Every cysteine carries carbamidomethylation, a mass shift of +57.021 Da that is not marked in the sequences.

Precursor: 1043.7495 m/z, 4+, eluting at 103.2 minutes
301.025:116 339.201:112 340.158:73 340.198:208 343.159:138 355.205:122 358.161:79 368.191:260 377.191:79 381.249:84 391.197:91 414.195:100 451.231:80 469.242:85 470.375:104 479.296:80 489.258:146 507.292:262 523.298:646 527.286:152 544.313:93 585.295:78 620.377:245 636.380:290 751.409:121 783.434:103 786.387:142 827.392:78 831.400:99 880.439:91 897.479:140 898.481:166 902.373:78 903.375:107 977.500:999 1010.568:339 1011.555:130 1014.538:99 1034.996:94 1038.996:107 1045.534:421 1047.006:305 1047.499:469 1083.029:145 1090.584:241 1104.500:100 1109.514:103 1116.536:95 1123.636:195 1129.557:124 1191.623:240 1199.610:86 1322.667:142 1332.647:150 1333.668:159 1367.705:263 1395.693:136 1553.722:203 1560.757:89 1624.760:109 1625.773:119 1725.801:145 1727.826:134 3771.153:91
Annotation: y3 = 355.205, y5 = 523.298, y6 = 636.380, y7 = 751.409, y8 = 880.439, y9 = 977.500, y9²⁺ = 489.258, y10 = 1090.584, y11 = 1191.623, y12 = 1322.667, y14 = 1553.722, y15 = 1624.760, y16 = 1725.801, y20²⁺ = 1047.006, b5 = 507.292, b6 = 620.377, b7 = 783.434, b8 = 897.479, b9 = 1010.568, b10 = 1123.636, b12 = 1367.705, b4-NH3 = 391.197, a5 = 479.296, int(APGN) = 340.158, int(IED) = 358.161, int(PGNV) = 368.191, int(PAHA) = 377.191, int(PAVL) = 381.249, int(PAVLY) = 544.313, y20²⁺+i = 1047.499, y15+i = 1625.773
Best hit: [Gln->pyro-Glu]-QKPAVLYNIIEDYSEFDAPGNVTACAMTLPEDLPAHAK
Match confidence: 0.99
Modifications: cyclisation to pyroglutamate on the N-terminus
Formula: C186H283N45O60S2
Precursor mass error: -5.5 ppm
Intensity explained: 62%
Bonds covered: 20 of 37
Taxon: Nitrospira moscoviensis
Observed mass: 4170.969 Da
Order taken from the database: Q1-V5, E11-D12, Y13-A18, P19-V22, C25-A26, P34-A35, H36-K38

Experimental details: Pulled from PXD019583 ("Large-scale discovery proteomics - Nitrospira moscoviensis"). Organism of origin: Nitrospira moscoviensis. The peptides come from proteins digested with trypsin. Mass spectrometer used: Q Exactive.